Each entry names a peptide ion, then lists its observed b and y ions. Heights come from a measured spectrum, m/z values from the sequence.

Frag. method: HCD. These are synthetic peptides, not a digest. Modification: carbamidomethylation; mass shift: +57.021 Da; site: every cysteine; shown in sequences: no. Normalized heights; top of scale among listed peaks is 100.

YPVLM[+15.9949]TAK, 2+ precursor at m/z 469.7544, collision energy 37
147.113[26] "y1+", 218.150[18] "y2+", 261.123[33] "b2+", 319.198[37] "y3+"
360.192[11] "b3+", 388.223[59] "y7++", 466.233[29] "y4+", 579.317[100] "y5+"
678.385[72] "y6+", 775.438[23] "y7+"

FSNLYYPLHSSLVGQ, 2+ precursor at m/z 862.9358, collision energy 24
147.076[39] "y1+", 204.098[100] "y2+", 235.108[7] "b2+", 303.166[31] "y3+"
349.151[53] "b3+", 416.250[5] "y4+", 462.235[46] "b4+", 469.259[1] "y9++"
503.282[1] "y5+", 550.790[1] "y10++", 590.314[2] "y6+", 611.798[1] "b10++"
625.298[33] "b5+", 632.322[1] "y11++", 655.314[4] "b11++", 688.864[2] "y12++"
711.856[10] "b12++", 727.373[10] "y7+", 745.886[3] "y13++", 761.390[13] "b13++"
788.361[20] "b6+", 789.901[4] "b14++", 840.457[3] "y8+", 885.414[1] "b7+"
937.510[85] "y9+", 998.498[1] "b8+", 1100.573[73] "y10+", 1135.557[4] "b9+"
1222.589[2] "b10+", 1263.637[54] "y11+", 1309.621[6] "b11+", 1376.721[9] "y12+"
1422.705[23] "b12+", 1490.764[3] "y13+", 1521.774[44] "b13+", 1577.796[1] "y14+"
1578.795[14] "b14+"

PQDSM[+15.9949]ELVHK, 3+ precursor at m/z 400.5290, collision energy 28
147.113[76] "y1+", 226.119[34] "b2+", 248.666[23] "y4++", 284.172[74] "y2+"
341.146[46] "b3+", 383.240[100] "y3+", 428.178[70] "b4+", 430.221[11] "y7++"
487.734[25] "y8++", 496.324[65] "y4+", 551.763[24] "y9++", 575.213[50] "b5+"
625.367[51] "y5+", 704.256[59] "b6+"

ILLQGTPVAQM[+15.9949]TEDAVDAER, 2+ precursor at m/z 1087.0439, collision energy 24
175.119[16] "y1+", 227.175[35] "b2+", 304.162[9] "y2+", 340.259[15] "b3+"
375.199[18] "y3+", 468.318[17] "b4+", 490.226[41] "y4+", 525.340[6] "b5+"
589.294[9] "y5+", 626.387[34] "b6+", 660.331[18] "y6+", 774.354[44] "y14++"
775.358[28] "y7+", 822.508[10] "b8+", 824.878[8] "y15++", 853.388[5] "y16++"
893.545[5] "b9+", 904.401[9] "y8+", 917.418[22] "y17++", 973.960[27] "y18++"
1005.448[15] "y9+", 1152.484[15] "y10+", 1280.542[19] "y11+", 1351.579[40] "y12+"
1513.757[5] "b14+", 1547.701[100] "y14+", 1648.748[6] "y15+", 1705.770[18] "y16+"

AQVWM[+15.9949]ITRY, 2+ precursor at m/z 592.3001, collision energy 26
182.081[6] "y1+", 200.103[100] "b2+", 299.171[29] "b3+", 338.182[7] "y2+"
350.178[1] "y5++", 439.230[14] "y3+", 443.218[8] "y6++", 485.251[4] "b4+"
492.752[16] "y7++", 501.763[8] "b8++", 552.314[17] "y4+", 556.781[3] "y8++"
632.286[4] "b5+", 699.349[20] "y5+", 745.370[3] "b6+", 846.418[1] "b7+"
885.429[74] "y6+", 984.497[64] "y7+", 1112.556[1] "y8+"

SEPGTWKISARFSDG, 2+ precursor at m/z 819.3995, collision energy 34
217.082[14] "b2+", 490.762[5] "y9++", 581.268[4] "y5+", 634.325[6] "y11++"
652.305[11] "y6+", 662.836[8] "y12++", 711.362[100] "y13++", 739.337[42] "y7+"
852.421[55] "y8+", 980.516[42] "y9+", 1166.595[24] "y10+", 1267.643[5] "y11+"
1324.664[8] "y12+", 1421.717[11] "y13+"

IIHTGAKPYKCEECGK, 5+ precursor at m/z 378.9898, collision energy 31
147.113[22] "y1+", 204.134[29] "y2+", 364.165[51] "y3+", 364.234[5] "b3+"
390.835[44] "y9+++", 391.644[5] "y6++", 455.691[20] "y7++", 493.208[22] "y4+"
509.903[11] "y13+++", 537.223[35] "y8++", 555.589[22] "y14+++", 585.750[100] "y9++"
593.341[2] "b6+", 622.250[21] "y5+", 635.342[3] "b11++", 649.797[8] "y10++"
685.316[3] "y11++", 713.826[13] "y12++", 764.350[6] "y13++", 782.281[68] "y6+"
910.376[33] "y7+", 1073.439[16] "y8+", 1170.492[15] "y9+"

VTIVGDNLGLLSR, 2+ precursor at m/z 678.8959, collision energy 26
175.119[3] "y1+", 201.123[21] "b2+", 262.151[11] "y2+", 314.207[22] "b3+"
375.235[10] "y3+", 386.737[1] "y7++", 413.276[15] "b4+", 470.297[2] "b5+"
472.762[1] "y9++", 488.319[4] "y4+", 522.296[15] "y10++", 545.341[23] "y5+"
578.838[27] "y11++", 585.324[1] "b6+", 629.362[6] "y12++", 658.425[6] "y6+"
699.367[1] "b7+", 772.468[9] "y7+", 812.451[3] "b8+", 869.473[1] "b9+"
887.495[14] "y8+", 944.516[100] "y9+", 982.557[1] "b10+", 1043.584[53] "y10+"
1095.641[1] "b11+", 1156.668[14] "y11+", 1257.716[2] "y12+"

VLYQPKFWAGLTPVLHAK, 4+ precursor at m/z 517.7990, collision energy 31
147.113[4] "y1+", 213.160[24] "b2+", 218.150[6] "y2+", 332.711[53] "y6++"
355.209[22] "y3+", 376.223[5] "b3+", 383.235[11] "y7++", 468.287[25] "y9++"
468.293[25] "y4+", 504.282[9] "b4+", 531.792[1] "b8++", 567.361[13] "y5+"
595.821[4] "b10++", 601.334[1] "b5+", 619.345[2] "y16+++", 664.414[100] "y6+"
734.427[2] "y13++", 765.462[15] "y7+", 782.954[9] "y14++", 857.490[2] "b15++"
876.498[2] "b7+", 878.546[2] "y8+", 935.567[7] "y9+", 1006.604[3] "y10+"
1062.577[1] "b8+", 1133.614[1] "b9+", 1190.636[8] "b10+", 1339.752[2] "y12+"

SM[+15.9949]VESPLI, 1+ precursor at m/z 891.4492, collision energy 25
235.075[42] "b2+", 245.186[5] "y2+", 334.143[38] "b3+", 342.239[100] "y3+"
429.271[57] "y4+", 463.186[28] "b4+", 550.218[72] "b5+", 558.313[6] "y5+"
647.271[9] "b6+", 657.382[10] "y6+", 760.355[32] "b7+"